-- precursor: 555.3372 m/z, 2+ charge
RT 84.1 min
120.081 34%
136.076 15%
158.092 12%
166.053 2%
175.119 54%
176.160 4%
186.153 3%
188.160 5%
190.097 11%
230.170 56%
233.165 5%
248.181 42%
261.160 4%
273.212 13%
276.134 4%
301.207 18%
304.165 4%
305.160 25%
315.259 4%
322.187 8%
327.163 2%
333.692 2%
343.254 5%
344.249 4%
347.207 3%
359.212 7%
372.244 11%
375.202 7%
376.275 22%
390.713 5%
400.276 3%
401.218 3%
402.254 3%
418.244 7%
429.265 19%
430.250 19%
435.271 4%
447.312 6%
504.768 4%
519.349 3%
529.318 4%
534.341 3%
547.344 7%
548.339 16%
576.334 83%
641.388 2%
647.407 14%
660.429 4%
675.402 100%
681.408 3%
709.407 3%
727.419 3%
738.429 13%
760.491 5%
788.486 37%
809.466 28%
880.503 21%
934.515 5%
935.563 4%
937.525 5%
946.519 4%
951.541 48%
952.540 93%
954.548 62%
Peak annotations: b5 at 675.402 | b4 at 576.334 | intact tag at 230.170 | y1 at 175.119 | b6 at 788.486 | immonium F at 120.081 | y7 at 809.466 | y2-NH3 at 305.160 | b3 at 429.265 | b1 at 301.207 | a4 at 548.339 | a5 at 647.407 | a1 at 273.212 | y6 at 738.429 | y1-NH3 at 158.092 | b2 at 372.244 | y2 at 322.187 | y3-NH3 at 418.244 | int(AGFV) at 375.202 | int(IF-CO) at 233.165 | a6 at 760.491 | int(AGF) at 276.134 | y3 at 435.271 | int(GFV) at 304.165 | b7 at 935.563 | int(IF) at 261.160 | a2 at 344.249 | y4 at 534.341 | y5 at 681.408
Ranked matches:
  (tmt)-AAGFVIFR, probability 99%
Monoisotopic mass: 1108.6596 Da
Matched intensity: 58%
Neutral mass: 1108.660 Da

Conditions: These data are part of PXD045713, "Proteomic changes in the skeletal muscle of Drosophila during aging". The sample was sourced from Drosophila melanogaster. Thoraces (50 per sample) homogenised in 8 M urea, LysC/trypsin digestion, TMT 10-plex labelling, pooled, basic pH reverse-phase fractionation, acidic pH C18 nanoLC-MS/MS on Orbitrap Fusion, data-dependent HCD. Conditions of this sample: run type: fraction series; strain: w1118; material: thorax (skeletal muscle), male; mixed conditions: age 1 week and 8 weeks; fraction: 14. Protein cleavage by trypsin. Spectra were recorded on Orbitrap Fusion using HCD fragmentation.